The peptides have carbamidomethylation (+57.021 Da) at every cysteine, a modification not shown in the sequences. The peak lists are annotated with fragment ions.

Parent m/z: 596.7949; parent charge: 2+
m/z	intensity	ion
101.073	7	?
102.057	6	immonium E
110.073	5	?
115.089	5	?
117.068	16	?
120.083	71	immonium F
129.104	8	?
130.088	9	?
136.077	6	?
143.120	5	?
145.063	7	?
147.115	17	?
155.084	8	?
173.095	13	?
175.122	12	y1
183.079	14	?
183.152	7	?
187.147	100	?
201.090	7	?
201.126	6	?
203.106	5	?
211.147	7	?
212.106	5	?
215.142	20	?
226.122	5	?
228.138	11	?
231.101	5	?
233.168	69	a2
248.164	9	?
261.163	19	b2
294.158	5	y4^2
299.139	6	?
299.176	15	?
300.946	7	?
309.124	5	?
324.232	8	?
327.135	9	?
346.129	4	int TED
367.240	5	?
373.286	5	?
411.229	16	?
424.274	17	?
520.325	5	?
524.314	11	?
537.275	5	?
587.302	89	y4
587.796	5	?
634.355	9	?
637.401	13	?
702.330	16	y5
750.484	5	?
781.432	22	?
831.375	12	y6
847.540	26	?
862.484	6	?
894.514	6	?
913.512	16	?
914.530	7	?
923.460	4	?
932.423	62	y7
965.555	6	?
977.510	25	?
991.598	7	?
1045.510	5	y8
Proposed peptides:
- FLTEDPWER (confident)
Molecular formula: C55H77N13O17
Theoretical neutral mass: 1191.5560 Da
Explained intensity: 39%
Cleavages seen: 6 of 8
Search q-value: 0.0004
Measured neutral mass: 1191.575 Da
Residues the ladder does not order: P6-E8
Another precursor seems to contribute: EAGSPLLIYTK, charge 2, m/z 596.34; its peaks: y1 147.115, b2 201.090, y2 248.164, y3 411.229, y4 524.314, y5 637.401, y6 750.484, y7 847.540, y9 991.598

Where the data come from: Experimental condition: material: bacterial cells; medium: meat simulation medium; time: exponential growth phase. Proteolysis: trypsin. Mass spectrometer: Q Exactive HF-X. Fragmentation method: HCD.